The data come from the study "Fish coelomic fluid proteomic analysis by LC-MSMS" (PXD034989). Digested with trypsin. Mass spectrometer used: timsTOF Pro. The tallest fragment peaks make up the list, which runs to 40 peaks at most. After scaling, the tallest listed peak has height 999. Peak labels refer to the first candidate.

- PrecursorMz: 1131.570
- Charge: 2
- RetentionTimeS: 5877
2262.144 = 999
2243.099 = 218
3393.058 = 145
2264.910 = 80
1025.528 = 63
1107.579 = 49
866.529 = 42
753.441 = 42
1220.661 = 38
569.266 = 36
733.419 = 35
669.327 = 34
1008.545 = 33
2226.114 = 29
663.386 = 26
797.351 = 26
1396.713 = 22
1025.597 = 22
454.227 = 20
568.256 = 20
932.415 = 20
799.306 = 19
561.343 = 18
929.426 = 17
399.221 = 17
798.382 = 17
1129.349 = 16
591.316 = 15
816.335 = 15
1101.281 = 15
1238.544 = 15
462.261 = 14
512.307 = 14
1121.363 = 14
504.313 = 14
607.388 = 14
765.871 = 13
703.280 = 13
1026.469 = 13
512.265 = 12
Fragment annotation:
504.313 y4
561.343 y5
733.419 y7
1107.579 y10
1220.661 y11
816.335 b7
929.426 b8
799.306 b7-NH3
2262.144 prec
Call: NTEVEENILLTC[Carbamidomethyl]LATGFLPK (probable)
Theoretical neutral mass: 2261.1613 Da
Measured neutral mass: 2261.125 Da
Residues whose order the peaks leave open: N1-N7, T11-L13, A14-T15, F17-K20